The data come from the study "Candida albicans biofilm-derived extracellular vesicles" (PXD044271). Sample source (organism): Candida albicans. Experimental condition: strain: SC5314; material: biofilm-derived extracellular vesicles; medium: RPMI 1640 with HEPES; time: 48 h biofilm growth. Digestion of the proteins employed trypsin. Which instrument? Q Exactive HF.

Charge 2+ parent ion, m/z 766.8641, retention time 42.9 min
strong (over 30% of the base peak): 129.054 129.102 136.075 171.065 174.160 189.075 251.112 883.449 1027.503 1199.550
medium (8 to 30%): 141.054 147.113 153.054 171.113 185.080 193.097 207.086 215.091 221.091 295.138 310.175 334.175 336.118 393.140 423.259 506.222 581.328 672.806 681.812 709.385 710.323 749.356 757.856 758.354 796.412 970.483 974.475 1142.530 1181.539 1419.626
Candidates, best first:
#1 IGYGDGSSSQGTLYK	99%
Modifications: none; Calculated monoisotopic mass: 1531.7155 Da; Share of listed intensity explained: 63%; Bonds covered: 13 of 14; Neutral mass: 1531.714 Da; Residues whose order the peaks leave open: G11-T12
Assignments:
| m/z | ion |
|---|---|
| 136.075 | immonium Y |
| 1199.550 | y12 |
| 1027.503 | y10 |
| 129.102 | y1-H2O |
| 883.449 | y8 |
| 796.412 | y7 |
| 581.328 | y5 |
| 1419.626 | y14 |
| 310.175 | y2 |
| 1142.530 | y11 |
| 193.097 | internal-GY-CO |
| 970.483 | y9 |
| 147.113 | y1 |
| 681.812 | y13^2+ |
| 506.222 | b5 |
| 221.091 | internal-GY |
| 758.354 | precursor-NH3^2+ |
| 393.140 | internal-GYGD |
| 334.175 | b3 |
| 423.259 | y3 |
| 710.323 | y14^2+ |
| 1181.539 | y12-H2O |
| 672.806 | y13-H2O^2+ |
| 171.113 | b2 |
| 709.385 | y6 |
| 336.118 | internal-YGD |
| 757.856 | precursor-H2O^2+ |